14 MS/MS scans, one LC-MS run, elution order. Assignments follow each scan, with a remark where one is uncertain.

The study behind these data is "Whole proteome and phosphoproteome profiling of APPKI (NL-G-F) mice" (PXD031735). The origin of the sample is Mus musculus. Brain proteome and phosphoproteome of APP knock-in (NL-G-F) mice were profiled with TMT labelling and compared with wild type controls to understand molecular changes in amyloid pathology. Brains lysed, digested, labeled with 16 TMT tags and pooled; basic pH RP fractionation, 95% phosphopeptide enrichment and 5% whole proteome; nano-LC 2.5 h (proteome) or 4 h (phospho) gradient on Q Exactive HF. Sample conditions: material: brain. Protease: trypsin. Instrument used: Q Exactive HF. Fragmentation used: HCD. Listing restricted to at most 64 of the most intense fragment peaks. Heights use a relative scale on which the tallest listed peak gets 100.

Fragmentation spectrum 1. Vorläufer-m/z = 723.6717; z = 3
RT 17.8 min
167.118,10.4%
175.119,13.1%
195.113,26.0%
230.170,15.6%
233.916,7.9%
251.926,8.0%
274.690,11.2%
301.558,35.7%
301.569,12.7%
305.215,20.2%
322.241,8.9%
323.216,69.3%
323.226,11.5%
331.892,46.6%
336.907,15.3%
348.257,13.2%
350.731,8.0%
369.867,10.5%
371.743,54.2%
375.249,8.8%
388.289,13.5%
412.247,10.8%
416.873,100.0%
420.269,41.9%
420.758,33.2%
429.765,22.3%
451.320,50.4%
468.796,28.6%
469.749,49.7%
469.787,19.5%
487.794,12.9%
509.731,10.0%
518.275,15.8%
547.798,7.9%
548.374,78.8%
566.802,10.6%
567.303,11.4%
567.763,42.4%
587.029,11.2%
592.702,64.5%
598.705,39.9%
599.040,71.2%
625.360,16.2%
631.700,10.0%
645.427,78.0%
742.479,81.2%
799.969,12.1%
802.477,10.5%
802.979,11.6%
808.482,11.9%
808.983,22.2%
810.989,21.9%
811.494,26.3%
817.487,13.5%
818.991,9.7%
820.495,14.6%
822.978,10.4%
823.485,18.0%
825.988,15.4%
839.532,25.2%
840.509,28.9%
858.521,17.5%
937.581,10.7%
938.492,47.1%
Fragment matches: none
Ranked matches: no reliable match

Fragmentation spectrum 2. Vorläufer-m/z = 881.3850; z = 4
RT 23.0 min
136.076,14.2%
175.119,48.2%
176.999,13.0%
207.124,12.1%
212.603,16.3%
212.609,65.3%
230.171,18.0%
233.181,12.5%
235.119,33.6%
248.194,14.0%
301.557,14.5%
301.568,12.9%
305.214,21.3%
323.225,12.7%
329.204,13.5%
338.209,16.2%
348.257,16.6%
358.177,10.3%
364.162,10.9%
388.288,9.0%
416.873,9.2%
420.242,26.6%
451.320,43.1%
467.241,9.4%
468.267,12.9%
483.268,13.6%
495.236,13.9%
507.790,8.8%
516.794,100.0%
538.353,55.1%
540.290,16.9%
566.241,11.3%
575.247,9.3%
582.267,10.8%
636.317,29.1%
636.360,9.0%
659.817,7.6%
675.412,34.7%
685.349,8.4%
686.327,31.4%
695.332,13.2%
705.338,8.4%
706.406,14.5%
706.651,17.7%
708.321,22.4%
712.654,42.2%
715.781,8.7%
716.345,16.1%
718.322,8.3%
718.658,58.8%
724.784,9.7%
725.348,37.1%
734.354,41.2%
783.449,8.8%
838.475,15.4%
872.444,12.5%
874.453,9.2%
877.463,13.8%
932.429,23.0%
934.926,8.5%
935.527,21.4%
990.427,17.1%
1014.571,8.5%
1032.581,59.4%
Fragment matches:
y1	451.320
y2	538.353
y3	675.412
y3(2+)	338.209
y4	838.475
y5	935.527
y5(2+)	468.267
y6	1032.581
y6(2+)	516.794
b1	420.242
b3	636.317
y3-H2O(2+)	329.204
y6-H2O	1014.571
y6-H2O(2+)	507.790
b4-H3PO4	705.338
b10-H3PO4(2+)	659.817
int. PPY	358.177
int. PHE	364.162
int. PPYH	495.236
int. PPYHS	582.267
immonium Y	136.076
tag ion	305.214
Ranked matches: {"(tmtpro)-DTDS(ph)TGSPDRDGM(ox)QPS(ph)PHEPPYHSK(tmtpro)": "long shot, 35%", "(tmtpro)-DTDSTGS(ph)PDRDGM(ox)QPS(ph)PHEPPYHSK(tmtpro)": "long shot, 30%", "(tmtpro)-DTDST(ph)GSPDRDGM(ox)QPS(ph)PHEPPYHSK(tmtpro)": "long shot, 10%", "(tmtpro)-DTDS(ph)TGS(ph)PDRDGM(ox)QPSPHEPPYHSK(tmtpro)": "long shot, 10%"}

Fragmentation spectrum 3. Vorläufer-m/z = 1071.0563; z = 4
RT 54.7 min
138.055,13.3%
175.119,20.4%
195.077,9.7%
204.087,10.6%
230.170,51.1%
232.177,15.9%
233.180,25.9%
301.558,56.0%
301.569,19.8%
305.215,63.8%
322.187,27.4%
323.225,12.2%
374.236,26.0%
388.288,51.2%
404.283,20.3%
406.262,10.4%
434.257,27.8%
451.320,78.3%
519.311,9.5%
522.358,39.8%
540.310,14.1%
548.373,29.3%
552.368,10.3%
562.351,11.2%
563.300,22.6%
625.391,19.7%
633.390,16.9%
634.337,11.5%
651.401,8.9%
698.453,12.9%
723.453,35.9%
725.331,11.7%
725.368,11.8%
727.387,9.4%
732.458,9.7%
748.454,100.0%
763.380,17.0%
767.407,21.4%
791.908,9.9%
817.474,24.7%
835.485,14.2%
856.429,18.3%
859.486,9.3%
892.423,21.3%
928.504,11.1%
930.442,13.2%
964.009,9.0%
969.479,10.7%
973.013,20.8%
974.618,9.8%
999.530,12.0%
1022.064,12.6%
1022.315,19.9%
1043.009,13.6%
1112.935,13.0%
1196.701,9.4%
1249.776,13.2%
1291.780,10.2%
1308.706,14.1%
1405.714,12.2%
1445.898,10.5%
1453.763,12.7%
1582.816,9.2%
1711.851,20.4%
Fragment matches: none
Ranked matches: unknown

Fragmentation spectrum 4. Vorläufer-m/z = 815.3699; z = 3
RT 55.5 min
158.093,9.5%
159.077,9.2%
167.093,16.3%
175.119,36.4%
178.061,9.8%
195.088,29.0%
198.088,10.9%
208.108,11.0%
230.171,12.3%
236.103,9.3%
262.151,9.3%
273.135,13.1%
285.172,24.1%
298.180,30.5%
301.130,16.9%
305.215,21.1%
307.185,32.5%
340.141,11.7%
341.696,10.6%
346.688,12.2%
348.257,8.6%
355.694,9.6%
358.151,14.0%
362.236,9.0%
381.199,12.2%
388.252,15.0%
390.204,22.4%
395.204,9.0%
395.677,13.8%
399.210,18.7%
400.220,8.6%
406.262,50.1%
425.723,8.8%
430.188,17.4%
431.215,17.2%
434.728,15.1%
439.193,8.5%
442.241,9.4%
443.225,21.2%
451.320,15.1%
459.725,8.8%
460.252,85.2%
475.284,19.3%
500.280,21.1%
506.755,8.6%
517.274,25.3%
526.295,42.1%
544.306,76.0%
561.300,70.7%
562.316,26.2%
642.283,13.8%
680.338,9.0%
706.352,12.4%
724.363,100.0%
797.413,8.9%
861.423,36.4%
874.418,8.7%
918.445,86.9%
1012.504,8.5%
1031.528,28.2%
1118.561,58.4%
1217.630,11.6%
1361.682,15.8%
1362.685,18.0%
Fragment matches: none
Ranked matches: unidentified

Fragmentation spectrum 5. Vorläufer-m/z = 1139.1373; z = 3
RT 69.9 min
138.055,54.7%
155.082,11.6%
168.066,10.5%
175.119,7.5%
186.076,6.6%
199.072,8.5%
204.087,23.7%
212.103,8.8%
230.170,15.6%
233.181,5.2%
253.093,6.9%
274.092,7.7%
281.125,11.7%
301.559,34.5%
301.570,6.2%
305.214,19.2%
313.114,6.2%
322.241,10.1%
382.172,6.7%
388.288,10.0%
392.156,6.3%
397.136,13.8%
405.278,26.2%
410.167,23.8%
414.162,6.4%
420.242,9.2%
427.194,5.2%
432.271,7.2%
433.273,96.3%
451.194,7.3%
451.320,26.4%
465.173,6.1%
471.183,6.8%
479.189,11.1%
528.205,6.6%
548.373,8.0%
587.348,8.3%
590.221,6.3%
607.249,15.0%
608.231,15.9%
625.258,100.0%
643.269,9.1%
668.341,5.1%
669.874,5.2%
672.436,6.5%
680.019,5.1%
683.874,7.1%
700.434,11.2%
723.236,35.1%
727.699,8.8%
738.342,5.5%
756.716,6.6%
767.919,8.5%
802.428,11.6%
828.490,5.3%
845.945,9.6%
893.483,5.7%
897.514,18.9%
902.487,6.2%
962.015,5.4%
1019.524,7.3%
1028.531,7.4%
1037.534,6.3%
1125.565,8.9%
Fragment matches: none
Ranked matches: unidentified

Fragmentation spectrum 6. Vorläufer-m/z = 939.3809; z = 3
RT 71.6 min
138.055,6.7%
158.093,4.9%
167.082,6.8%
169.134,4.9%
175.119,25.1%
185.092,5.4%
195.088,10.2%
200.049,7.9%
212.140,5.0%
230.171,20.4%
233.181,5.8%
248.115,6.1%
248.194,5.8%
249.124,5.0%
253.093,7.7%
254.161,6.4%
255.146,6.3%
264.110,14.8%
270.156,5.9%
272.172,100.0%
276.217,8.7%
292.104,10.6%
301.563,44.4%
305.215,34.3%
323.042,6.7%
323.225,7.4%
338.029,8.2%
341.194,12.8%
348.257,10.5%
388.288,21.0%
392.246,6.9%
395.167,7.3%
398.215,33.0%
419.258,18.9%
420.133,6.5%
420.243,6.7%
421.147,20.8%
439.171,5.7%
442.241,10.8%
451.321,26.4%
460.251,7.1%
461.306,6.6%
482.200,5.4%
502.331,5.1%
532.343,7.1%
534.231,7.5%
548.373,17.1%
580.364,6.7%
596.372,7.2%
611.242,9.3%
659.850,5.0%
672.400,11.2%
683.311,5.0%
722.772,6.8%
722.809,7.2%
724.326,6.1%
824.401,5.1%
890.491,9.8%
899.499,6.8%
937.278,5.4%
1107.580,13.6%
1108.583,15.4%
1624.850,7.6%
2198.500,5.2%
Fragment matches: none
Ranked matches: no reliable match

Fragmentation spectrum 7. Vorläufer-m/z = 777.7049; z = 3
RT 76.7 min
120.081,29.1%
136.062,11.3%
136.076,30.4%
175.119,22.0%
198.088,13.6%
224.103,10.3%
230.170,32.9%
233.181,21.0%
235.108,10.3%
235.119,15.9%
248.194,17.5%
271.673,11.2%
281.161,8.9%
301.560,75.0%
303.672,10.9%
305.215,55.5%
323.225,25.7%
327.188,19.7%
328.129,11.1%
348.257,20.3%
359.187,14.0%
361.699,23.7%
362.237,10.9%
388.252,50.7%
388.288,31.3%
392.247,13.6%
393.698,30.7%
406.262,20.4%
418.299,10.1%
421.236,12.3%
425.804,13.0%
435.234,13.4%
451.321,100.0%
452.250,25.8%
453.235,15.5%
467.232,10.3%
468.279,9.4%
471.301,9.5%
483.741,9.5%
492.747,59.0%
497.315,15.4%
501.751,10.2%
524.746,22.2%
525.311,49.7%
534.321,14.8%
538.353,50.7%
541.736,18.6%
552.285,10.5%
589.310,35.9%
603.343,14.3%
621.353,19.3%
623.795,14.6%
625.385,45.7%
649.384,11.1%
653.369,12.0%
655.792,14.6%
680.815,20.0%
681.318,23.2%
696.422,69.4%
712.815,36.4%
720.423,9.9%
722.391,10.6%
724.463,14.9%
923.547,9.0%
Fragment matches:
y1	451.321
y2	538.353
y3	625.385
y4	696.422
y7	923.547
b1	452.250
b2	589.310
b3(2+)	359.187
b2-CH4SO	525.311
b3-CH4SO	653.369
b4-H3PO4(2+)	393.698
b5-H3PO4(2+)	467.232
b6-H3PO4(2+)	524.746
b8-H3PO4(2+)	655.792
b10-H3PO4(2+)	712.815
immonium F	120.081
tag ion	305.215
Ranked matches: {"(tmtpro)-M(ox)HQS(ph)FDFDGGIASSK(tmtpro)": "near certain, 99%"}

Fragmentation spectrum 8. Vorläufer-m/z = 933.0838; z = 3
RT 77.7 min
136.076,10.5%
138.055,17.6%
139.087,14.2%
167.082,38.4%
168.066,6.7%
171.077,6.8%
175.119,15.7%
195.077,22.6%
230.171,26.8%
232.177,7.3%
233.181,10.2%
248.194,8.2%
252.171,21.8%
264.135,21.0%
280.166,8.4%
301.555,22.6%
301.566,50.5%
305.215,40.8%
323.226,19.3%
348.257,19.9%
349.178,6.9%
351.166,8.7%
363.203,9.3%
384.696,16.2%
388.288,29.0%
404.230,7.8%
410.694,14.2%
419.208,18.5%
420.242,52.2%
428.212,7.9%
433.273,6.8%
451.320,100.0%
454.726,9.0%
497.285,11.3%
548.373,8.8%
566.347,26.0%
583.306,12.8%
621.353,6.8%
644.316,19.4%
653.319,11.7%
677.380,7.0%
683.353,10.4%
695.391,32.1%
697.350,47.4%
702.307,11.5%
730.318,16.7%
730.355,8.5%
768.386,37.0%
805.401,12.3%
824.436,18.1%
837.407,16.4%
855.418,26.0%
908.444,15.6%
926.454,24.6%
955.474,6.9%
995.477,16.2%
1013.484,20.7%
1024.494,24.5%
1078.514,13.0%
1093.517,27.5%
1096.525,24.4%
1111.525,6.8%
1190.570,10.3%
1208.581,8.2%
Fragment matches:
y1	451.320
y2	566.347
y3	695.391
y4	824.436
y5	955.474
y9(2+)	702.307
b1	420.242
b2	583.306
b3	697.350
b4	768.386
b5	855.418
b6	926.454
b7	1013.484
y3-H2O	677.380
y6-H3PO4	1024.494
y7-H3PO4	1111.525
y8-H3PO4	1208.581
y9-H3PO4(2+)	653.319
b5-H2O	837.407
b6-H2O	908.444
b7-H2O	995.477
b8-H2O	1096.525
immonium Y	136.076
tag ion	305.215
Ranked matches: {"(tmtpro)-DYNASASTIS(ph)PPSS(ph)MEEDK(tmtpro)": "likely, 70%", "(tmtpro)-DYNASAST(ph)ISPPSS(ph)MEEDK(tmtpro)": "long shot, 10%", "(tmtpro)-DYNASASTIS(ph)PPS(ph)SMEEDK(tmtpro)": "long shot, 5%"}

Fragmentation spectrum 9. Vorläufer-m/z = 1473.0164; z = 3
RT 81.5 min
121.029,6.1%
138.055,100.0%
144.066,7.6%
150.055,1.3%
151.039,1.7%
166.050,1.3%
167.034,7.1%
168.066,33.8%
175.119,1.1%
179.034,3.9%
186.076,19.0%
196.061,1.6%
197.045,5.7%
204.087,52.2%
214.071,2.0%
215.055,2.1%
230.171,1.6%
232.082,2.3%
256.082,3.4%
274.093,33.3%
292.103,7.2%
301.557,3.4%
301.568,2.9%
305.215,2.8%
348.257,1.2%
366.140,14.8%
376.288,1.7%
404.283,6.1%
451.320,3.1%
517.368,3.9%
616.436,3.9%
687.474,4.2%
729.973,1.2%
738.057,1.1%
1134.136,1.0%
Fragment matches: none
Ranked matches: no peptide assigned

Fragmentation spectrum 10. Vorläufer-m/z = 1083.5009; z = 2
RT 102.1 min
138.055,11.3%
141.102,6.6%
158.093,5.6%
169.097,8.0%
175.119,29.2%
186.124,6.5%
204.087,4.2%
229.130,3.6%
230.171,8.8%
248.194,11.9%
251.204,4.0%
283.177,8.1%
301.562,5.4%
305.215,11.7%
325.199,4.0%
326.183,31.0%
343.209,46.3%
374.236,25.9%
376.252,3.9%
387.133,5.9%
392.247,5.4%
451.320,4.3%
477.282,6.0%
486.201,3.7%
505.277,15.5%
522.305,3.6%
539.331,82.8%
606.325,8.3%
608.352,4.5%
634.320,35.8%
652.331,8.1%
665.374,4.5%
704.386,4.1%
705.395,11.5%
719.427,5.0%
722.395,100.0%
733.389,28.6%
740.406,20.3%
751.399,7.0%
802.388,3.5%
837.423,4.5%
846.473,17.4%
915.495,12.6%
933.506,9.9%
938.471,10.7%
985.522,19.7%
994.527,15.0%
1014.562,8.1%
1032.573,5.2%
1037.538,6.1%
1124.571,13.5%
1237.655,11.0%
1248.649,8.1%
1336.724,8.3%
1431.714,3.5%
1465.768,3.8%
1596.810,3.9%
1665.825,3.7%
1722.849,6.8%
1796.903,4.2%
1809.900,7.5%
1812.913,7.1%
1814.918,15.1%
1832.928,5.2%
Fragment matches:
y1	175.119
y3	343.209
y5	539.331
y1-NH3	158.093
y2-NH3	229.130
y3-H2O	325.199
y3-NH3	326.183
y5-NH3	522.305
y6-H3PO4	608.352
y7-H3PO4	665.374
y8-H3PO4	722.395
y9-H3PO4	837.423
y10-H3PO4	938.471
y11-H3PO4	1037.538
y12-H3PO4	1124.571
y13-H3PO4	1237.655
y14-H3PO4	1336.724
y15-H3PO4	1465.768
y16-H3PO4	1596.810
b2-H3PO4	505.277
b3-H3PO4	634.320
b4-H3PO4	733.389
b5-H3PO4	846.473
b6-H3PO4	933.506
b7-H3PO4	1032.573
b9-H3PO4	1248.649
int. PA-CO	141.102
int. PA	169.097
tag ion	305.215
Ranked matches: {"(tmtpro)-S(ph)MEVLSVTDGGS(ph)PVPAR": "near certain, 99%"}

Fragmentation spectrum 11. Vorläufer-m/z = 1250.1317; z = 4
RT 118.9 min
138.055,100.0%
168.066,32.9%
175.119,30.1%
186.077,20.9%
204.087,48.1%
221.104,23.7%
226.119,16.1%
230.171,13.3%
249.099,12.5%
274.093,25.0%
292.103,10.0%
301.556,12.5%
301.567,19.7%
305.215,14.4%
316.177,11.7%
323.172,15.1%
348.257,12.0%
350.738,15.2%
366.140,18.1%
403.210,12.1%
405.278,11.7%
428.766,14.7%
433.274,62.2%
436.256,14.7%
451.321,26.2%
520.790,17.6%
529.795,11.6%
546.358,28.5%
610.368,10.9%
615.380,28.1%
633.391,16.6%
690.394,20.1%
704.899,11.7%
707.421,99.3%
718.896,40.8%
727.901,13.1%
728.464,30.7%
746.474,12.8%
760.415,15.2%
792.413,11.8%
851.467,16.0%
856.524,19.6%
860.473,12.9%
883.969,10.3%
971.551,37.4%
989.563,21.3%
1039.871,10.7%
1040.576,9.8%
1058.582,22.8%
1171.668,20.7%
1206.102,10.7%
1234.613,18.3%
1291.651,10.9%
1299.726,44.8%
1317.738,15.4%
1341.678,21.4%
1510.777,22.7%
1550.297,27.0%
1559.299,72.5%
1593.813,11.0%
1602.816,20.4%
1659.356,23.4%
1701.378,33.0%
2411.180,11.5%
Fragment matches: none
Ranked matches: no peptide assigned

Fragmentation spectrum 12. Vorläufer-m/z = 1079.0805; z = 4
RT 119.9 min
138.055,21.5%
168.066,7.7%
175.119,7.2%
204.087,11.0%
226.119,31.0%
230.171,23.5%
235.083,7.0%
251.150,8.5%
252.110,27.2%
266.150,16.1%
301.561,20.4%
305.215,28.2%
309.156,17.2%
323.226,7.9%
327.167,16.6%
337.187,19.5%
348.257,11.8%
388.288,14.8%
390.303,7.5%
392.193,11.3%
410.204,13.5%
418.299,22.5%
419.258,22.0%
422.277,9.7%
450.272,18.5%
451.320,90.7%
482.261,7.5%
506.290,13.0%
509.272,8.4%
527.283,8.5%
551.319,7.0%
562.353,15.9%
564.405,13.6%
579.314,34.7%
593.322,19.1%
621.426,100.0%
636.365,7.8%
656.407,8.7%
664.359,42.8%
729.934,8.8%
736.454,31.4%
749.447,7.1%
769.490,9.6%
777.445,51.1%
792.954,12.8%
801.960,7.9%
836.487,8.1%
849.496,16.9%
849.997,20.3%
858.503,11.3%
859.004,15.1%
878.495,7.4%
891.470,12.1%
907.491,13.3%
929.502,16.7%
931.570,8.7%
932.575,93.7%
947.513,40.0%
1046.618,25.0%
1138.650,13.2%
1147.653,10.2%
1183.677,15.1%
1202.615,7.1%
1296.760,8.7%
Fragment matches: none
Ranked matches: unassigned

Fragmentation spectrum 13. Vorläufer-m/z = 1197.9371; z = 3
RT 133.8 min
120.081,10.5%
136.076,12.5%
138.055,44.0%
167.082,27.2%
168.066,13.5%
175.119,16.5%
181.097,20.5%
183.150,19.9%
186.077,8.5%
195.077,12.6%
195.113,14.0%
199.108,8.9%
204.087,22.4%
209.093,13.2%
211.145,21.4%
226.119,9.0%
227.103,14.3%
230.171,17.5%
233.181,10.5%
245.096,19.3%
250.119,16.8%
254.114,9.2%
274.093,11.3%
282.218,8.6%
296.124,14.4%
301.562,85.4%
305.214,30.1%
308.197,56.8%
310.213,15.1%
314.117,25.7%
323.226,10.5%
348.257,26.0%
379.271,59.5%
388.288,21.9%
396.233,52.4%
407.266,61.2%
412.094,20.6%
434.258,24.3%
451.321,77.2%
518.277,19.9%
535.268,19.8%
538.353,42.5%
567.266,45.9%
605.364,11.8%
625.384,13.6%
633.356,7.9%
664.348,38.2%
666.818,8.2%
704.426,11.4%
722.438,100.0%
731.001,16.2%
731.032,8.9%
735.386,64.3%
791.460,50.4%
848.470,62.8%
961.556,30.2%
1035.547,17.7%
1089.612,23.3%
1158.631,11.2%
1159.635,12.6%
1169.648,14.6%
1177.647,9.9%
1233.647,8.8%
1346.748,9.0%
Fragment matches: none
Ranked matches: none found

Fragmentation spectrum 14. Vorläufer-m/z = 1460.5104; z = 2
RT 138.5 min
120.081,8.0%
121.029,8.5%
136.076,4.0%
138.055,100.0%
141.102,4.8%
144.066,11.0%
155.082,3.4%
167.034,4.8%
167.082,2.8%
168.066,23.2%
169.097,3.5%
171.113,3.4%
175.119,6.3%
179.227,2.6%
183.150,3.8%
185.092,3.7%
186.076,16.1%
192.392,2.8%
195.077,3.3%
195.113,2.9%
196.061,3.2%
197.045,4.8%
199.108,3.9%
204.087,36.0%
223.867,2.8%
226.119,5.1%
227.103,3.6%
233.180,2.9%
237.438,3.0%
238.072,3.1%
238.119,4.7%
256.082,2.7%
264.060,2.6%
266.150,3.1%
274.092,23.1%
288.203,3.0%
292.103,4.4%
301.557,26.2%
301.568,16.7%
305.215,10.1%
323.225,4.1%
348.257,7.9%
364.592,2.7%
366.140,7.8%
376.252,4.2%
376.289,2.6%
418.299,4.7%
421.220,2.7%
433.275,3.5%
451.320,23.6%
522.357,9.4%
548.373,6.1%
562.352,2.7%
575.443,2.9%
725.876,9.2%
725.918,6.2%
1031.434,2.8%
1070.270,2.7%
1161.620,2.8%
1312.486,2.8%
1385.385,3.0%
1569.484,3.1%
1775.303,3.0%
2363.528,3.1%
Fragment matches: none
Ranked matches: no confident match